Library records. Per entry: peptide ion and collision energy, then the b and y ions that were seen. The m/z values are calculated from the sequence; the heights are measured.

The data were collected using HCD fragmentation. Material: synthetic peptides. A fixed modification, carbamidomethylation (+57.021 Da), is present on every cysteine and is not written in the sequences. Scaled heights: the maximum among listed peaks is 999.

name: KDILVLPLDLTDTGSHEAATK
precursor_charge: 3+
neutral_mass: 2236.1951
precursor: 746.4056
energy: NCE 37
mz_values: [147.113,244.129,248.160,319.198,357.213,390.235,470.297,519.277,559.260,569.366,656.336,682.450,778.384,800.390,901.437,1007.614,1016.464,1117.512,1345.623]
intensity_values: [792,561,296,159,493,281,303,329,260,684,199,999,377,517,568,377,544,627,215]
annotation: ["y1","b2","y2","y3","b3","y4","b4","y5","y11++","b5","y6","b6","y15++","y8","y9","b9","y10","y11","y13"]

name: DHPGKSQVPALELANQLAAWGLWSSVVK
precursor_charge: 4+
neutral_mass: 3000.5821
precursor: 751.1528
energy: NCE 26
mz_values: [147.113,173.128,246.181,253.093,425.214,432.282,458.245,481.925,519.314,519.939,531.293,562.625,565.801,566.811,600.320,602.330,623.999,630.323,647.678,658.872,686.865,705.393,722.383,722.901,728.711,779.405,779.922,818.477,843.434,875.499,899.976,935.495,936.504,971.013,1061.578,1132.615,1149.105,1203.652]
intensity_values: [262,174,137,247,108,225,50,244,220,159,235,801,86,87,456,71,418,464,92,96,417,480,596,470,125,239,172,250,999,930,184,375,158,438,565,400,107,312]
annotation: ["y1","y3++","y2","b2","b8++","y4","b13+++","b14+++","y5","b15+++","y9++","b16+++","b11++","y10++","b17+++","y11++","b18+++","b12++","b19+++","y12++","b13++","y6","b14++","y13++","b21+++","b15++","y14++","y7","b16++","y8","b17++","b18++","y17++","b19++","y9","y10","b22++","y11"]

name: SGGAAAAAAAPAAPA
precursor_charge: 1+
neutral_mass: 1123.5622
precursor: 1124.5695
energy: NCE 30
mz_values: [187.108,258.145,344.156,415.194,426.235,486.231,497.272,557.268,628.305,699.342,796.395,867.432,938.469]
intensity_values: [317,134,149,352,393,481,167,752,999,533,119,159,88]
annotation: ["y2","y3","b5","b6","y5","b7","y6","b8","b9","b10","b11","b12","b13"]

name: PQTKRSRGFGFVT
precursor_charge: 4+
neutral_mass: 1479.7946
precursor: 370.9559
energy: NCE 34
mz_values: [120.066,219.134,226.119,304.510,306.185,327.166,353.533,372.540,419.235,421.563,427.751,455.261,456.262,513.778,529.796,558.307,577.825,611.362,631.841,1115.607]
intensity_values: [999,7,154,7,5,27,8,164,12,19,44,20,39,12,108,992,13,12,189,14]
annotation: ["y1","y2","b2","b8+++","b5++","b3","b9+++","b10+++","y11+++","b11+++","b7++","b4","b8++","y9++","b9++","b10++","y10++","b5","b11++","b10"]

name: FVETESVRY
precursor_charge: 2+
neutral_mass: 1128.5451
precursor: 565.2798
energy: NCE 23
mz_values: [182.081,247.144,327.166,338.182,376.187,377.690,437.251,442.211,474.743,477.234,491.746,524.283,606.277,653.325,693.309,754.373,792.377,883.416,948.479,982.484]
intensity_values: [33,543,2,70,132,4,36,44,71,41,35,145,27,136,9,342,3,999,22,60]
annotation: ["y1","b2","y5++","y2","b3","y6++","y3","y7++","b8++","b4","y8++","y4","b5","y5","b6","y6","b7","y7","b8","y8"]

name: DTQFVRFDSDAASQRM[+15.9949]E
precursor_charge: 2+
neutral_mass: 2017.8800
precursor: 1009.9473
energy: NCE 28
mz_values: [345.140,492.209,666.288,714.812,747.378,808.362,862.903,894.447,901.910,936.421,952.434,1096.506,1125.448,1211.533,1272.516,1353.607]
intensity_values: [39,50,35,37,47,498,171,37,48,113,999,52,53,447,45,72]
annotation: ["b3","b4","y5","y12++","b6","y7","b15++","b7","y15++","b16++","y16++","b9","y10","b10","y11","b12"]